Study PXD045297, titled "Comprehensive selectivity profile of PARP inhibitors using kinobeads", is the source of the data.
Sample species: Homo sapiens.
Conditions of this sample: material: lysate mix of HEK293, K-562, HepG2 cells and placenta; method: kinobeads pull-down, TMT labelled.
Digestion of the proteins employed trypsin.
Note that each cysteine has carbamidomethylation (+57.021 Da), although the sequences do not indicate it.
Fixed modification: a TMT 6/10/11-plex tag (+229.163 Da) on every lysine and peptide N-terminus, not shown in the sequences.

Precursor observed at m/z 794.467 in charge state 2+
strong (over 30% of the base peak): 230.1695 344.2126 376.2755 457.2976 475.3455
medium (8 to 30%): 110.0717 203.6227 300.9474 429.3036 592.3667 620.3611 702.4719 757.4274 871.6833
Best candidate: NLYHENIVK
Estimated confidence: 0.99
Chemical formula: C67[13C]8H120N16[15N]2O19; Explained intensity: 92%; Bond coverage: 7 of 8; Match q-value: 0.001; Protein: Tyrosine-protein kinase JAK1 (JAK1, P23458); Position in protein: 931-939; Species: Homo sapiens; Precursor neutral mass: 1586.919 Da
Fragment assignments: [(376.2755, "y1"), (475.3455, "y2"), (702.4719, "y4"), (344.2126, "b1"), (457.2976, "b2"), (620.3611, "b3"), (757.4274, "b4"), (429.3036, "a2"), (592.3667, "a3"), (110.0717, "H immonium"), (230.1695, "intact tag")]